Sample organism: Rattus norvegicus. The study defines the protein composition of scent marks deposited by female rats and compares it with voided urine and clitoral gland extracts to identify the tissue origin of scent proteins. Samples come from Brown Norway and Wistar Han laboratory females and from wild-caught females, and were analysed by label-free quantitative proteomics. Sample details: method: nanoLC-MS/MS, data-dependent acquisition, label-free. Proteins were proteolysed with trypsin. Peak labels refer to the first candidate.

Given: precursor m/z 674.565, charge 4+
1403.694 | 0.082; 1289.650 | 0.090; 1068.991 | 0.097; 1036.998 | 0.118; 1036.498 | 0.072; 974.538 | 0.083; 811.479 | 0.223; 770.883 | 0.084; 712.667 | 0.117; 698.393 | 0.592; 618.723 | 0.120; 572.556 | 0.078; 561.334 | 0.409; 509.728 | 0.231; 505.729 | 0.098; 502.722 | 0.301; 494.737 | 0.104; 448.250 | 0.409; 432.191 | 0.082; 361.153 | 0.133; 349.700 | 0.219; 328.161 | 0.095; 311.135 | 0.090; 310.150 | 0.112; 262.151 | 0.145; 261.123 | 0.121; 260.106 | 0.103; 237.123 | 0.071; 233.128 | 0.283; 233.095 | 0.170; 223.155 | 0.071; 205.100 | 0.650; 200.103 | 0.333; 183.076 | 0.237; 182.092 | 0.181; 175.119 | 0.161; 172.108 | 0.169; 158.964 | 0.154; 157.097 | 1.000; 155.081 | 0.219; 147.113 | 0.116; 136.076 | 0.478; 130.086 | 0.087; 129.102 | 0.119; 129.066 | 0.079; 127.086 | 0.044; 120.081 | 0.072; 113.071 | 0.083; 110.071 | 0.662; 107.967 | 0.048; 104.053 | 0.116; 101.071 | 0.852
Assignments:
ion	m/z
immonium Q	101.071
immonium M	104.053
immonium H	110.071
immonium Y	136.076
y3-H2O++	172.108
y1	175.119
QA internal	200.103
a2	205.100
b2	233.095
PY-CO internal	233.128
MQ internal	260.106
PY internal	261.123
y2	262.151
QAQ internal	328.161
y6++	349.700
b3	361.153
b4	432.191
y4	448.250
y5	561.334
y6	698.393
y18+++	712.667
y13++	770.883
y7	811.479
y8	974.538
y11	1289.650
y12	1403.694
Proposed peptide: TMQAQPYSTM[+15.9949]HNSNNYLHLSVSR, confident
Modified residues: oxidation on M10 | Calculated monoisotopic mass: 2694.2279 Da | Bond coverage: 14 of 22 | Observed mass: 2694.231 Da